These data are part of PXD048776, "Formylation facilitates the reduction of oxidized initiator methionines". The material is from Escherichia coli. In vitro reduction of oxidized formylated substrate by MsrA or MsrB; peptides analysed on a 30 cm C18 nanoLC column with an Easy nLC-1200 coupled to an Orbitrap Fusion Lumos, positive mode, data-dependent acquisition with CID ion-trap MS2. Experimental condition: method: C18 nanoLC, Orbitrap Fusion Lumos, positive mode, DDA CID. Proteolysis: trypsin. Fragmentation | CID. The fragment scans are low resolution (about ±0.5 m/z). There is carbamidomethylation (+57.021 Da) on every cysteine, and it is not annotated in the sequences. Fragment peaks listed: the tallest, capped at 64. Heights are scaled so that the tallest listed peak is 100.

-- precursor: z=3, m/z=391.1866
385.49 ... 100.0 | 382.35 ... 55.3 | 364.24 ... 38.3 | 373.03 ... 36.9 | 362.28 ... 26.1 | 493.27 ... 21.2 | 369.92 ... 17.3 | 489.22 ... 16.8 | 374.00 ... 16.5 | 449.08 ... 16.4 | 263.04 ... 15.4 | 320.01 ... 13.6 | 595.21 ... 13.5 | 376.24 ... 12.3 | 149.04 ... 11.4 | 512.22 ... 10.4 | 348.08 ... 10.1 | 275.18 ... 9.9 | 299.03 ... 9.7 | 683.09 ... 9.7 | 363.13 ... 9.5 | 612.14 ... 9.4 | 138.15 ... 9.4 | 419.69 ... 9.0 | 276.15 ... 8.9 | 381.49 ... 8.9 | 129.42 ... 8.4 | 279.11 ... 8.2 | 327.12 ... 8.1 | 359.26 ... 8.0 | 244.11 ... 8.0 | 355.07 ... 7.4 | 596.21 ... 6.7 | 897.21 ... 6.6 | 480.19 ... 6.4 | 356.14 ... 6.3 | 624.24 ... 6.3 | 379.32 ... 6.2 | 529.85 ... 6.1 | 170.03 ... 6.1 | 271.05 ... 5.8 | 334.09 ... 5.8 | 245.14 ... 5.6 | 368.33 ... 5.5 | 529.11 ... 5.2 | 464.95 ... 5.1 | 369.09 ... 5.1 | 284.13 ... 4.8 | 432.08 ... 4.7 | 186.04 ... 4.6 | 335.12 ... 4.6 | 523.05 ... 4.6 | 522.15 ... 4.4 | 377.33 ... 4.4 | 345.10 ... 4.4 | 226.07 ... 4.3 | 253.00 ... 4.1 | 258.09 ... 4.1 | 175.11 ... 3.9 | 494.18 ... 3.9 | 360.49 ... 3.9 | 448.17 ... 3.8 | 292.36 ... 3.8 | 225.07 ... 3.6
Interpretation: WM[Oxidation]DYAVDKK
Confidence in the match: 99%
Other possibilities: none
Mods: oxidation on M2 | Theoretical neutral mass: 1170.5379 Da | Share of listed intensity explained: 34% | Backbone bonds with an ion: 6 of 8 | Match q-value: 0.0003 | Organism: Escherichia coli | Order not shown by the fragments: V6-D7
Assigned peaks: y2 = 275.18; y2 2+ = 138.15; y4 = 489.22; y6 2+ = 362.28; y7 2+ = 419.69; y8 2+ = 493.27; b2 = 334.09; b3 = 449.08; b4 = 612.14; b5 = 683.09; b7 = 897.21; y2-NH3 = 258.09; prec-H2O 3+ = 385.49